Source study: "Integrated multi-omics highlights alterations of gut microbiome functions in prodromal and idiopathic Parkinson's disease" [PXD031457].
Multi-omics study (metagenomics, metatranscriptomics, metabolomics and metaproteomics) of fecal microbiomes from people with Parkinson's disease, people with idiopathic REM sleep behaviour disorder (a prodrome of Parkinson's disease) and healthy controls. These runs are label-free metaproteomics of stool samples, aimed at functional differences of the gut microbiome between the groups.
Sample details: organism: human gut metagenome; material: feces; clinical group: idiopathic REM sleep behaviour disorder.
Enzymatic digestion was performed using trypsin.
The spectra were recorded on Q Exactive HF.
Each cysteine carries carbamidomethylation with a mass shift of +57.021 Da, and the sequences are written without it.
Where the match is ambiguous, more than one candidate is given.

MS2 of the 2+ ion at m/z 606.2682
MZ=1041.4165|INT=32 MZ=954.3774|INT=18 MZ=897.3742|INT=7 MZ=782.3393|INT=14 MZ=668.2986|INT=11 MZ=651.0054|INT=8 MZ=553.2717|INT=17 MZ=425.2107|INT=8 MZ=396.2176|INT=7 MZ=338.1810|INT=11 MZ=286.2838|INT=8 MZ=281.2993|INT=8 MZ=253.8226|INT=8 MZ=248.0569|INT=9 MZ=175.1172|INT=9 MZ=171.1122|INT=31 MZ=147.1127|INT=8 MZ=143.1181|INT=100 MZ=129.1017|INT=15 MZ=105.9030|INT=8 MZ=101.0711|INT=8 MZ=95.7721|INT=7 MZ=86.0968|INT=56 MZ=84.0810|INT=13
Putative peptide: GLSGDNDQSYR
Certainty: 0.99
Theoretical neutral mass: 1210.5214 Da
Precursor mass error: +0.3 ppm
Share of listed intensity explained: 77%
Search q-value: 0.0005
Order not fixed by the main ion series: G1-L2
Peaks accounted for: [(143.1181, "a2+"), (86.0968, "imm. L/I"), (1041.4165, "y9+"), (171.1122, "b2+"), (954.3774, "y8+"), (553.2717, "y4+"), (782.3393, "y6+"), (668.2986, "y5+"), (338.1810, "y2+"), (175.1172, "y1+"), (101.0711, "imm. Q"), (425.2107, "y3+"), (897.3742, "y7+")]